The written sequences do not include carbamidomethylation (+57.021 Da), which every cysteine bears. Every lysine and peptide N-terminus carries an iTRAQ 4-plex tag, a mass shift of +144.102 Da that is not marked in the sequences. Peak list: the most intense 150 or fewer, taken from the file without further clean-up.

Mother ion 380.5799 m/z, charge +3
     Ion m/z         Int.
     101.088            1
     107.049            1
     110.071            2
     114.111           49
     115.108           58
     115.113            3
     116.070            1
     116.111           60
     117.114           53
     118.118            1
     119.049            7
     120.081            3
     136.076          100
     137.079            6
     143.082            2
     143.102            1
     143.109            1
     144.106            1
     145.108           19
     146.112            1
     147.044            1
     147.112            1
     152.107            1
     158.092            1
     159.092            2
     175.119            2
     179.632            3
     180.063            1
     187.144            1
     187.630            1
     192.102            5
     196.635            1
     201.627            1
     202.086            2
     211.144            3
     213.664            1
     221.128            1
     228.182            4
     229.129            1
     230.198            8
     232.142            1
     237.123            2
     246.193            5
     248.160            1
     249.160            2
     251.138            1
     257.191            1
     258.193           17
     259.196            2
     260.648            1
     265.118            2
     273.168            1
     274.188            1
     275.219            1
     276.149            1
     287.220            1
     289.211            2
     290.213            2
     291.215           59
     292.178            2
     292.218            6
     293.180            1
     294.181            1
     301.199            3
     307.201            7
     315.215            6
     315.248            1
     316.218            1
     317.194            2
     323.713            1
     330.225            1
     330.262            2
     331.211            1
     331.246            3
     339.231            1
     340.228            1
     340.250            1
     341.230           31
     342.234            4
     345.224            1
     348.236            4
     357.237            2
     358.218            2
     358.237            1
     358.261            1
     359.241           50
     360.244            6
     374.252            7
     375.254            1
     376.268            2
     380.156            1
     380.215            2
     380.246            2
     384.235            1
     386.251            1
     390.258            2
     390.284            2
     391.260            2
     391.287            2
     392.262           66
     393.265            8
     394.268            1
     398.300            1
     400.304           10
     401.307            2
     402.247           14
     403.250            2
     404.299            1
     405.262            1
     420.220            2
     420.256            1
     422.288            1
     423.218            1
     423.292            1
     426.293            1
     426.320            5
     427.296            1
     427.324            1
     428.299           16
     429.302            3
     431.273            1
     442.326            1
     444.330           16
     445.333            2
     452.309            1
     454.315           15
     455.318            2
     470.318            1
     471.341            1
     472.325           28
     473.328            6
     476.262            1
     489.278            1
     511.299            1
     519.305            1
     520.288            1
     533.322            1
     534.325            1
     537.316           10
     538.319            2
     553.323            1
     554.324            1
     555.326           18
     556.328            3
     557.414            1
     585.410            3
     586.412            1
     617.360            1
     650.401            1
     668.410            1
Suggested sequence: LTILYTK - 0.98
Modified residues: only the fixed ones
Calculated mass: 1138.7205 Da
Intensity explained: 79%
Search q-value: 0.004
Assigned peaks:
reporter ion	114.111
reporter ion	115.108
reporter ion	115.113
reporter ion	116.111
reporter ion	117.114
reporter ion M+1	118.118
immonium Y	136.076
immonium Y M+1	137.079
tag ion	145.108
tag ion M+1	146.112
y2-H2O++	187.630
y2++	196.635
a1+	230.198
internal YT-CO	237.123
b1+	258.193
b1+ M+1	259.196
internal YT	265.118
y1-NH3+	274.188
y1+	291.215
y1+ M+1	292.218
a2+	331.246
b2-H2O+	341.230
b2-H2O+ M+1	342.234
b2+	359.241
b2+ M+1	360.244
y2-H2O+	374.252
y2-H2O+ M+1	375.254
y2+	392.262
y2+ M+1	393.265
y2+ M+2	394.268
a3+	444.330
a3+ M+1	445.333
b3-H2O+	454.315
b3-H2O+ M+1	455.318
b3+	472.325
b3+ M+1	473.328
y3-H2O+	537.316
y3-H2O+ M+1	538.319
y3+	555.326
y3+ M+1	556.328
a4+	557.414
b4+	585.410
b4+ M+1	586.412
y4-H2O+	650.401
y4+	668.410

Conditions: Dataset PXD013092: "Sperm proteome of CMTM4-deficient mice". The sample comes from Mus musculus. Sample conditions: material: sperm; itraq mix: Cmtm4 knockout and wild type. Digestion: trypsin. Mass spectrometer: Q Exactive.